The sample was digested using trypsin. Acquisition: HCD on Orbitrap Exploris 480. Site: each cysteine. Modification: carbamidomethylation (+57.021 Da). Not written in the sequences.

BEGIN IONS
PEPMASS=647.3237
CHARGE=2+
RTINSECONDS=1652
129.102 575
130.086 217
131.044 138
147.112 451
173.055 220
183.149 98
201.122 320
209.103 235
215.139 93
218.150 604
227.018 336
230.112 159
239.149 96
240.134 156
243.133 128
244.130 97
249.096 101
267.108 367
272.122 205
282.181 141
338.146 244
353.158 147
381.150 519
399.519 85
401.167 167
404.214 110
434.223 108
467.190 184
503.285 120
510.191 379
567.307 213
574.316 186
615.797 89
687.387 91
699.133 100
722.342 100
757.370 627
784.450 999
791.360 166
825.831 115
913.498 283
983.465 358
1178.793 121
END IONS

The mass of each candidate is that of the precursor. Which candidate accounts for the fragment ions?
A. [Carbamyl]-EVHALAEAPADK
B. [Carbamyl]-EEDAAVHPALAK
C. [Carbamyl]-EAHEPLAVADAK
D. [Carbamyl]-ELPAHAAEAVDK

The answer is [Carbamyl]-EAHEPLAVADAK, option C. Matching b and y ions: 3 for A, 3 for B, 11 for C and 2 for D.

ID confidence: highly likely, 90%
Annotation:
mz,ion
129.102,y1-H2O+
130.086,y1-NH3+
147.112,y1+
173.055,b1+
201.122,y2-NH3+
209.103,AH internal
218.150,y2+
249.096,HE-H2O internal
267.108,HE internal
282.181,PLA internal
338.146,AHE internal
353.158,a3+
381.150,b3+
404.214,y4+
503.285,y5+
510.191,b4+
574.316,y6+
784.450,y8+
791.360,b7+
913.498,y9+